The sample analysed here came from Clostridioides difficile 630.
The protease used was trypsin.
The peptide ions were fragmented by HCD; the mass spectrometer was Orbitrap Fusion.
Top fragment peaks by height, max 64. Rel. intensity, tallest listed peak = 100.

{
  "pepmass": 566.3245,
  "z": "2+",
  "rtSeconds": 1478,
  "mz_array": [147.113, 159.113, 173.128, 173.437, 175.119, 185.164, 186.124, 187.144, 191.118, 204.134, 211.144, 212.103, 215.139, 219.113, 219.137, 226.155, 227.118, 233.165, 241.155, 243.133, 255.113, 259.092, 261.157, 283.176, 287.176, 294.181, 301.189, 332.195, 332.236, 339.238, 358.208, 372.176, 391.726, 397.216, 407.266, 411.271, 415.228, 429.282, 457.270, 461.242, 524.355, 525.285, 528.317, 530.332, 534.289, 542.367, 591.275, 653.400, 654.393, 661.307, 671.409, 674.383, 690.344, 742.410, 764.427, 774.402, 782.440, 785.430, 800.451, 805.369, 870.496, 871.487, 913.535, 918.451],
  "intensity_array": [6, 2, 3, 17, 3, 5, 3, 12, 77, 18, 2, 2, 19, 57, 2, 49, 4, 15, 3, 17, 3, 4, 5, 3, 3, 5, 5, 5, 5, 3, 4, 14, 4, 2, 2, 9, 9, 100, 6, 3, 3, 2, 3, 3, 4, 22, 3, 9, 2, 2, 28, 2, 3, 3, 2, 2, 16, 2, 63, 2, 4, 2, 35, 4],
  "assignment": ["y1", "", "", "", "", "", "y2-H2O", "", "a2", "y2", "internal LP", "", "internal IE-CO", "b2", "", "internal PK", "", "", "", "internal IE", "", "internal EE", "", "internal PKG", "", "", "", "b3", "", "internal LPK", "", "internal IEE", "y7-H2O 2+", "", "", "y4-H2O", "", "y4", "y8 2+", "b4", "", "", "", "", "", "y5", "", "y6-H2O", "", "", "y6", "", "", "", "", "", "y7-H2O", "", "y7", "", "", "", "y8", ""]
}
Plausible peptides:
1) AFIEELPKGK	0.99
Calculated monoisotopic mass: 1130.6336 Da
Intensity explained: 78%
Bond coverage: 7 of 9
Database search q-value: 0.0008
Species: Clostridioides difficile
Observed mass: 1130.634 Da